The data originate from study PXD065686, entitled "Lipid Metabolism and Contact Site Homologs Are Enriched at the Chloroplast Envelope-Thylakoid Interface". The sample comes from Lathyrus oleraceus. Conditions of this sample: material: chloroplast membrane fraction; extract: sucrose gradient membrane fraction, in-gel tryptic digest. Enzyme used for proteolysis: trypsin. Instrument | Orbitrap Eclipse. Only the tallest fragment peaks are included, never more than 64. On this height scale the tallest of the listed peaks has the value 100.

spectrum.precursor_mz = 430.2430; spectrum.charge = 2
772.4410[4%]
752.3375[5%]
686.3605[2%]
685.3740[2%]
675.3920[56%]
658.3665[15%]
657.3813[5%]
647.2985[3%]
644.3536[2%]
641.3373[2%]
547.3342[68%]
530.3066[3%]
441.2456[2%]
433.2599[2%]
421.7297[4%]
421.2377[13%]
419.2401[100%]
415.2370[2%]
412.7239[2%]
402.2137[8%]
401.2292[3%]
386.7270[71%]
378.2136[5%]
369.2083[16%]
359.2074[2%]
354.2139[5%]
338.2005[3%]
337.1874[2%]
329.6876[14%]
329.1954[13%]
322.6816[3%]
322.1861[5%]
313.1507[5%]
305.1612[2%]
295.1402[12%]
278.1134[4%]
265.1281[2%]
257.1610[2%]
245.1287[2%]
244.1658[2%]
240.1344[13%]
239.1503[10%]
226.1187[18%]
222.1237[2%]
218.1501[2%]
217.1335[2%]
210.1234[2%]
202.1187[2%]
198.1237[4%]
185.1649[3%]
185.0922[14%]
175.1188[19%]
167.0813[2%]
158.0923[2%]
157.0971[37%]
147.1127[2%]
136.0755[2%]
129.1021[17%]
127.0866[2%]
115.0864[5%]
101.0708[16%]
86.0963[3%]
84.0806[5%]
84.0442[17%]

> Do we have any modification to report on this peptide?
None to report.

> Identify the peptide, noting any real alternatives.
SPQKPFR
Assignment confidence: very high

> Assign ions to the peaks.
- imm(Q-NH3), 84.0442
- imm(K-NH3), 84.0806
- imm(Q), 101.0708
- a2, 157.0971
- y1-NH3, 158.0923
- b2-H2O, 167.0813
- y1, 175.1188
- b2, 185.0922
- internal PQ-CO, 198.1237
- internal PF-CO, 217.1335
- internal PQ, 226.1187
- internal PF, 245.1287
- internal QK, 257.1610
- b3-H2O, 295.1402
- y2-NH3, 305.1612
- b3, 313.1507
- y2, 322.1861
- y5-NH3++, 329.6876
- y5++, 338.2005
- internal PQK, 354.2139
- y6-NH3++, 378.2136
- y6++, 386.7270
- y3-H2O, 401.2292
- y3-NH3, 402.2137
- y3, 419.2401
- precursor-H2O++, 421.2377
- precursor-NH3++, 421.7297
- b4, 441.2456
- y4-NH3, 530.3066
- y4, 547.3342
- y5-NH3, 658.3665
- y5, 675.3920
- y6, 772.4410

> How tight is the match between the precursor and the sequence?
That is an error of +0.3 ppm, since the calculated m/z is 430.2429.

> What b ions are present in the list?
b2, b3 and b4.